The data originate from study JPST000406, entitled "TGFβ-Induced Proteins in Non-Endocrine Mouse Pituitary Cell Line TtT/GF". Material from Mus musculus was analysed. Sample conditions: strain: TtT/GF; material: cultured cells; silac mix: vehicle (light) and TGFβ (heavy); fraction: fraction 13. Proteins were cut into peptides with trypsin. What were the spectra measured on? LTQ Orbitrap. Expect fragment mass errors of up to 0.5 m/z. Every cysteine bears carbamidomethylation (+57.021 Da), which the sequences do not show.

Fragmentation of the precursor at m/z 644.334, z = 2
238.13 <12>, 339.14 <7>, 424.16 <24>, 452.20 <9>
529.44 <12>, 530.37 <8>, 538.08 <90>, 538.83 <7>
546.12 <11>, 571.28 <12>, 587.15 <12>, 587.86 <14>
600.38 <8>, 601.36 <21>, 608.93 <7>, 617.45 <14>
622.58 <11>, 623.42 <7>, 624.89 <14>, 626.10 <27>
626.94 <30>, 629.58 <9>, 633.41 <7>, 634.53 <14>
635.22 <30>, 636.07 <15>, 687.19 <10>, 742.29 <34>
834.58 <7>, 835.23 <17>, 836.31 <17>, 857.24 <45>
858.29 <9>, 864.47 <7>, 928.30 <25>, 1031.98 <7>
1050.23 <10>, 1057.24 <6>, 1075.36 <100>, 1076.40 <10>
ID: IVFADGNFWGR[+6.0201] [99%]
Monoisotopic mass: 1286.6503 Da
Cleavages seen: 8 of 10
Protein match: Ornithine aminotransferase, mitochondrial (Oat, P29758)
Precursor neutral mass: 1286.653 Da
Stretches of unproven order: G6-N7, G10-R11
Peak annotations:
| m/z | ion |
|---|---|
| 238.13 | y2 |
| 424.16 | y3 |
| 538.08 | y9 2+ |
| 546.12 | b5 |
| 571.28 | y4 |
| 587.86 | y10 2+ |
| 635.22 | p-H2O 2+ |
| 742.29 | y6 |
| 836.31 | a8 |
| 857.24 | y7 |
| 858.29 | y7 13C |
| 864.47 | b8 |
| 928.30 | y8 |
| 1050.23 | b9 |
| 1057.24 | y9-H2O |
| 1075.36 | y9 |
| 1076.40 | y9 13C |